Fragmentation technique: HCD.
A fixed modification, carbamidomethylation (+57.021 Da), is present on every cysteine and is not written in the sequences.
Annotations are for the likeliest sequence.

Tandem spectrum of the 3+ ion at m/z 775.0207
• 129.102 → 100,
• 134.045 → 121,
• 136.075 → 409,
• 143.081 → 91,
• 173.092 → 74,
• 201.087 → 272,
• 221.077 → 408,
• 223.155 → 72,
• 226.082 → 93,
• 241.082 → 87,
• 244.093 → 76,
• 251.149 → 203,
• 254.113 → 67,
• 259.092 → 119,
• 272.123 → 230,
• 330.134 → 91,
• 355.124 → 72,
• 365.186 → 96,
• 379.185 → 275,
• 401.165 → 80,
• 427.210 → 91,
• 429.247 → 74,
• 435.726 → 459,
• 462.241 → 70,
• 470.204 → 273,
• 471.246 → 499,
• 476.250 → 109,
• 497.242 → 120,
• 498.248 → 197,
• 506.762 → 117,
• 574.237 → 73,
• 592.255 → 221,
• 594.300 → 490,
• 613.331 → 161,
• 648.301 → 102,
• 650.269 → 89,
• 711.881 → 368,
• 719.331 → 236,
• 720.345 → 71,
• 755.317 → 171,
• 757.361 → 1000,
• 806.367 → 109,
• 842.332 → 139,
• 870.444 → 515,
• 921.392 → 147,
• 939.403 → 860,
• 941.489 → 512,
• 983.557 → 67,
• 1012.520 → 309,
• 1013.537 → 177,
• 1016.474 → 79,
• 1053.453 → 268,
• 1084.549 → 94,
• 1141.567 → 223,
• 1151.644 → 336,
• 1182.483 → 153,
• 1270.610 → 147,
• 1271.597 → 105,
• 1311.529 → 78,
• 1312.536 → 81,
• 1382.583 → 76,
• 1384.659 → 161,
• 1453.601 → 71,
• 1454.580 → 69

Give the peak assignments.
[(134.05, "y1"), (136.08, "Imm-Y"), (143.08, "internal-AA"), (173.09, "internal-AT"), (201.09, "internal-AE"), (221.08, "y2"), (223.16, "a2"), (226.08, "internal-EN-H2O"), (241.08, "internal-EE-H2O"), (244.09, "internal-EN"), (251.15, "b2"), (254.11, "internal-AAE-H2O"), (259.09, "internal-EE"), (272.12, "internal-AAE"), (379.19, "b7++"), (401.17, "internal-AAEE"), (427.21, "b8-NH3++"), (435.73, "b8++"), (462.24, "b5-H2O"), (470.20, "y9++"), (471.25, "b9++"), (476.25, "internal-PSYK"), (498.25, "b10-NH3++"), (506.76, "b10++"), (574.24, "y6-H2O"), (592.26, "y6"), (594.30, "b6"), (648.30, "internal-PSYKGD"), (755.32, "y7"), (757.36, "b7"), (870.44, "b8"), (921.39, "y9-H2O"), (939.40, "y9"), (941.49, "b9"), (1012.52, "b10"), (1016.47, "b19++"), (1053.45, "y10"), (1141.57, "b11"), (1182.48, "y11"), (1270.61, "b12"), (1311.53, "y12"), (1312.54, "y12 iso1"), (1382.58, "y13"), (1384.66, "b13"), (1453.60, "y14")]

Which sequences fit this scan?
{"HLATGNYLAAEENPSYKGDASD": 0.99}

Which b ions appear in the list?
b2, b6, b7, b8, b9, b10, b11, b12, b13 and b19.